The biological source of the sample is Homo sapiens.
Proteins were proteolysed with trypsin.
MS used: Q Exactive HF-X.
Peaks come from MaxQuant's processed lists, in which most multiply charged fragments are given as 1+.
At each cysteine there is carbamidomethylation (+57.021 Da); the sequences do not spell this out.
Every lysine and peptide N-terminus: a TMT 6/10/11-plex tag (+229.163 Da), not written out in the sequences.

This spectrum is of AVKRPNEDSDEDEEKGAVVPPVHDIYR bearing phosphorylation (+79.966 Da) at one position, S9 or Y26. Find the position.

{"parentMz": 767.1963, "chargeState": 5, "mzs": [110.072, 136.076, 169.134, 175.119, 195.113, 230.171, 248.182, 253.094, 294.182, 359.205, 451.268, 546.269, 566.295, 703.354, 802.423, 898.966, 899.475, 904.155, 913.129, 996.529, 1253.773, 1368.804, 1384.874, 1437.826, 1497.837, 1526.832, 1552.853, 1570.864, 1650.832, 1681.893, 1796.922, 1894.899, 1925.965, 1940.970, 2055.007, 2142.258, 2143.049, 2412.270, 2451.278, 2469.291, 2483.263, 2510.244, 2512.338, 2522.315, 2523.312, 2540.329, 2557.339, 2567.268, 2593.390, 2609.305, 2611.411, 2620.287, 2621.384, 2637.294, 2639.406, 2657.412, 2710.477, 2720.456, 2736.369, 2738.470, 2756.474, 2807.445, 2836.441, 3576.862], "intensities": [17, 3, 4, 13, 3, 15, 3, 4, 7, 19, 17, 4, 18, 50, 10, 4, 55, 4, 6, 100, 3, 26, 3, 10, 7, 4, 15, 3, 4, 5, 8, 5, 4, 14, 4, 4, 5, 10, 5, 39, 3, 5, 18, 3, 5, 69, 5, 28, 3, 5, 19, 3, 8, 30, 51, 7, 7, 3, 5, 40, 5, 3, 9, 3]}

The modification sits at S9, so the peptide is AVKRPNEDS[+79.9663]DEDEEKGAVVPPVHDIYR. Placement on S9 fits y5 at 703.354, y7 at 899.475 and y8 at 996.529; placement on Y26 does not.

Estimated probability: 99%
Explained peaks: 175.12 y1, 451.27 y3, 566.30 y4, 703.35 y5, 802.42 y6, 899.48 y7, 996.53 y8, 1253.77 b7, 1368.80 b8, 1650.83 b10, 1894.90 b12, 2510.24 b15, 2567.27 b16, 913.13 b18(3+), 2836.44 b19, 1437.83 b9-H3PO4, 1552.85 b10-H3PO4, 1681.89 b11-H3PO4, 1796.92 b12-H3PO4, 898.97 b12-H3PO4(2+), 1925.97 b13-H3PO4, 2055.01 b14-H3PO4, 2412.27 b15-H3PO4, 2469.29 b16-H3PO4, 2540.33 b17-H3PO4, 2620.29 b17-H2O, 2639.41 b18-H3PO4, 2738.47 b19-H3PO4, 195.11 internal-PP, 253.09 internal-HD, 294.18 internal-VPP, 546.27 internal-PPVHD, 110.07 imm. H, 136.08 imm. Y, 230.17 cleaved tag